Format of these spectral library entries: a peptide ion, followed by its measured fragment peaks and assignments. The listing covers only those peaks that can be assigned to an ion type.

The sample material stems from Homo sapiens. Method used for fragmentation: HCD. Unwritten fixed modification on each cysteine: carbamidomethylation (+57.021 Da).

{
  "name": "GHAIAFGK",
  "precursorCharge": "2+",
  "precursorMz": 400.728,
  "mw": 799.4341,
  "data": [[654.341, 19, "b7"], [606.365, 568, "y6"], [597.318, 48, "b6"], [569.325, 19, "a6"], [535.330, 163, "y5"], [450.249, 173, "b5"], [422.243, 280, "y4"], [403.235, 18, "int. AIAF"], [393.227, 15, "int. HAIA"], [379.211, 92, "b4"], [372.216, 144, "y7(2+)"], [351.205, 339, "y3"], [333.197, 14, "y3-H2O"], [332.199, 12, "int. IAF"], [322.189, 11, "int. HAI"], [276.135, 24, "int. AFG"], [266.127, 409, "b3"], [256.167, 169, "int. AIA"], [248.116, 76, "b3-H2O"], [238.133, 23, "a3"], [219.113, 20, "int. AF"], [209.105, 49, "int. HA"], [204.136, 415, "y2"], [195.089, 999, "b2"], [191.119, 29, "int. AF-CO"], [187.109, 37, "y2-NH3"], [186.124, 118, "y2-H2O"], [185.130, 122, "int. AI"], [181.110, 19, "int. HA-CO"], [167.094, 437, "a2"], [157.134, 58, "int. AI-CO"], [147.114, 164, "y1"], [130.087, 162, "y1-NH3"], [129.103, 271, "y1-H2O"], [120.082, 162, "immonium F"], [110.072, 146, "immonium H"]]
}
Posterior probability: 99%

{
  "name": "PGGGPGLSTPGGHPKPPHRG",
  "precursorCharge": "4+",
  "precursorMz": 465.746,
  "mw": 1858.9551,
  "data": [[788.451, 728, "y7"], [691.400, 41, "y6"], [662.846, 86, "y13(2+)"], [619.328, 90, "y12(2+)"], [605.304, 109, "b8-H2O"], [568.806, 999, "y11(2+)"], [563.306, 109, "y5"], [560.293, 47, "y11-NH3(2+)"], [536.283, 141, "b7"], [520.282, 171, "y10(2+)"], [518.272, 62, "b7-H2O"], [508.288, 205, "a7"], [491.771, 52, "y9(2+)"], [463.259, 46, "y8(2+)"], [423.198, 454, "b6"], [405.188, 242, "b6-H2O"], [394.729, 208, "y7(2+)"], [379.540, 212, "y11(3+)"], [366.176, 45, "b5"], [349.161, 326, "int. PGGH"], [269.124, 140, "b4"], [252.109, 50, "int. GGH"], [226.155, 47, "int. PK"], [212.102, 90, "b3"], [155.081, 76, "b2"]]
}
Posterior probability: 99%